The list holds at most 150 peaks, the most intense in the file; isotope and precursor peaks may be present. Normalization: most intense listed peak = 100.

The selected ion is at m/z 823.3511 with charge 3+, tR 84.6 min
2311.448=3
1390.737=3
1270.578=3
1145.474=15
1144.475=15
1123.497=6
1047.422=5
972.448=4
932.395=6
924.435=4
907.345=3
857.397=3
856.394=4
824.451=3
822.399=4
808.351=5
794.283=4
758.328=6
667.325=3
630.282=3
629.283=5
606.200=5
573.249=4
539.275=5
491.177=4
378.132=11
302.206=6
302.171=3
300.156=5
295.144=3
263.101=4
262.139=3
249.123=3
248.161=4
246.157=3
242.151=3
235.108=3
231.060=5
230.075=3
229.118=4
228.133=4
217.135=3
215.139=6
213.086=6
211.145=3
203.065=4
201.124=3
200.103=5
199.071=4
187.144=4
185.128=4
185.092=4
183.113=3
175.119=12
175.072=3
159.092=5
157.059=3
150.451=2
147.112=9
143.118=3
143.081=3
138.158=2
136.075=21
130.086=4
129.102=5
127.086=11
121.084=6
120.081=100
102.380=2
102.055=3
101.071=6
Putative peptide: SDFEEDALAAQFPDYDDYQTK (prob. 0.90)
Calculated monoisotopic mass: 2467.0339 Da | Error: -1.0 ppm | Share of listed intensity explained: 59% | Cleavages seen: 8 of 20 | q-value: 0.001 | Source protein: Protein-S-isoprenylcysteine O-methyltransferase (PTTT1_LOCUS21258, A0A8J9X3M7) | Position in protein: 229-249 | Taxon: Phaeodactylum tricornutum | Neutral mass: 2467.031 Da
What each peak is:
147.112: y1
248.161: y2
539.275: y4
932.395: y7
1047.422: y8
1144.475: y9
203.065: b2
794.283: b7
129.102: y1-H2O
130.086: y1-NH3
175.072: a2
143.081: int. AA
185.092: int. PD-CO
185.128: int. AL
200.103: int. AQ
213.086: int. PD
231.060: int. DD
235.108: int. DF-CO
263.101: int. DF
300.156: int. DAL
491.177: int. PDYD
606.200: int. PDYDD
101.071: Imm-Q
102.055: Imm-E
120.081: Imm-F
136.075: Imm-Y
121.084: Imm-F isotope
1145.474: y9 isotope

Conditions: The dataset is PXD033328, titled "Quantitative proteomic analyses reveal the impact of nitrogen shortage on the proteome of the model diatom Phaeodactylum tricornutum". Species of origin: Phaeodactylum tricornutum. 20 µg protein stacked in NuPAGE gel, in-gel trypsin digestion, tip-based strong cation exchange into 4 fractions, C18 desalting; nanoLC (Reprosil C18, 140 min gradient) on Q Exactive HF, data-dependent MS/MS. Conditions of this sample: strain: Pt1 CCMP2561; material: cells; time: 7 days. The sample was digested using trypsin. Fragmentation was carried out by HCD, with Q Exactive HF as the instrument.